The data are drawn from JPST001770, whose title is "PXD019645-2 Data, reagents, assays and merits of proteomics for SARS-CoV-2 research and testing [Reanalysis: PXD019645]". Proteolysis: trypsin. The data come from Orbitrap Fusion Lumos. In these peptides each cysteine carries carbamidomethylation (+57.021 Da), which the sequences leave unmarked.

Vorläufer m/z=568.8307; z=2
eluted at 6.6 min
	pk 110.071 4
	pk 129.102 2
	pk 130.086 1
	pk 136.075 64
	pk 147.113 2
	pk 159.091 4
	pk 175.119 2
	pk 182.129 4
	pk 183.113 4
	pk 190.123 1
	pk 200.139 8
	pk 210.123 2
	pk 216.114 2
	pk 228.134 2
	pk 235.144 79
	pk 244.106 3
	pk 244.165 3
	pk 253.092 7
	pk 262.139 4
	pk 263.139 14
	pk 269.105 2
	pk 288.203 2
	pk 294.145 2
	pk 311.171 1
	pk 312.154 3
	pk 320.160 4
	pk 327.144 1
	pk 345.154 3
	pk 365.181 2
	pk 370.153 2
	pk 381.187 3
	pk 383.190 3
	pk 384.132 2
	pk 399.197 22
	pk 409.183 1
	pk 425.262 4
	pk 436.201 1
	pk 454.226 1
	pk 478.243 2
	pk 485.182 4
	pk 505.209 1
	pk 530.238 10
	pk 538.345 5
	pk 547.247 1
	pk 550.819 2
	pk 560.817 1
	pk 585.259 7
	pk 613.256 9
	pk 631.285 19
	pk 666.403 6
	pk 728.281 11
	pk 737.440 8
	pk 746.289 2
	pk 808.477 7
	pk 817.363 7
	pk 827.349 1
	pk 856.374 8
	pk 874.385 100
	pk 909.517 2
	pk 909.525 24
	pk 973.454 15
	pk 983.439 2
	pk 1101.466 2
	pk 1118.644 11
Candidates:
* QVTAAQLHLR (99%)
Precursor error: +0.6 ppm
Share of listed intensity explained: 15%
Bonds covered: 8 of 9
Neutral mass: 1135.647 Da
Identified fragments: 110.071 H immonium; 175.119 y1; 200.139 a2; 210.123 b2-18; 228.134 b2; 288.203 y2; 311.171 b3-18; 312.154 b3-17; 383.190 b4-17; 425.262 y3; 454.226 b5-17; 538.345 y4; 666.403 y5; 737.440 y6; 808.477 y7; 909.525 y8